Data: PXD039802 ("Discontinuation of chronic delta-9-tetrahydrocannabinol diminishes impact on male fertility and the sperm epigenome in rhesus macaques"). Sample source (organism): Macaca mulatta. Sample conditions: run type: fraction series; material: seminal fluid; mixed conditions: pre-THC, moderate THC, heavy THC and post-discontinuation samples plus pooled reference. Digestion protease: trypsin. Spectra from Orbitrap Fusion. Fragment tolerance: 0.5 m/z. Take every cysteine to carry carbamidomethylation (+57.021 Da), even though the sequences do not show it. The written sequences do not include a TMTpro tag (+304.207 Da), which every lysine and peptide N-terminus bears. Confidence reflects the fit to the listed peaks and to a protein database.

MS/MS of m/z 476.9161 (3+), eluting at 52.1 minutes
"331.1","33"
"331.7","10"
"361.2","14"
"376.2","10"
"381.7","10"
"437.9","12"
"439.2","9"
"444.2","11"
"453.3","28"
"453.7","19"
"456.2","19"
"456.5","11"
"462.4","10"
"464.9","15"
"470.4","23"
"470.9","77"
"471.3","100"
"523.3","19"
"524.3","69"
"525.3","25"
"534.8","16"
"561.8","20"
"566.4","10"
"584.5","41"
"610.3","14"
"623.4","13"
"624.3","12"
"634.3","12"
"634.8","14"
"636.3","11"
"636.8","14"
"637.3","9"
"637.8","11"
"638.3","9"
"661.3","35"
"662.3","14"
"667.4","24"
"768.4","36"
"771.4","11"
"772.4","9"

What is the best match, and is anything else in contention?
AFSGTHYWR
Probability correct: 99%

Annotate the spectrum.
y2	361.2
y3	524.3
y4	661.3
y4++	331.1
y5++	381.7
b1	376.2
b2	523.3
b3	610.3
b4	667.4
b5	768.4
b6++	453.3
b7++	534.8
precursor-H2O+++	471.3
y3 iso1	525.3
y4 iso1	662.3

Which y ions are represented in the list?
y2, y3, y4 and y5.

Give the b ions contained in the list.
b1, b2, b3, b4, b5, b6 and b7.